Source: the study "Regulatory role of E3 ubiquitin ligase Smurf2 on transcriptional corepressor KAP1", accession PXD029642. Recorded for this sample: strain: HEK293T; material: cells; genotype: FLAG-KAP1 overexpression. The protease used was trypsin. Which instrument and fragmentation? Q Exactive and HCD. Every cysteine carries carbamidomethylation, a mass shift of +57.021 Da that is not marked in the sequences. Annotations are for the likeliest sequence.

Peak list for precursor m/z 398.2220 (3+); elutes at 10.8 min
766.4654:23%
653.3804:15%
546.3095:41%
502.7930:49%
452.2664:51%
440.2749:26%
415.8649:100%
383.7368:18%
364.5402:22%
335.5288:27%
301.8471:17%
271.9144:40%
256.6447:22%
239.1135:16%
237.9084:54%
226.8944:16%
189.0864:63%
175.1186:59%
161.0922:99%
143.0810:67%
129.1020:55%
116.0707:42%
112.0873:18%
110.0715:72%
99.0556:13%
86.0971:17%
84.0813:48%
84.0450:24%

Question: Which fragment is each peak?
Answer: {"161.0922": "a_2", "110.0715": "immonium H", "189.0864": "b_2", "175.1186": "y_1", "452.2664": "y_7^2+", "502.7930": "y_8^2+", "84.0813": "immonium K-NH3", "546.3095": "y_9^2+", "335.5288": "y_8^3+", "440.2749": "y_3", "766.4654": "y_6", "364.5402": "y_9^3+", "383.7368": "y_6^2+", "112.0873": "immonium R-NH3", "301.8471": "y_7^3+", "86.0971": "immonium L/I", "239.1135": "internal TH", "653.3804": "y_5"}

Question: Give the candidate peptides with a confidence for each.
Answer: TSTHLNVHKR (prob. 99%)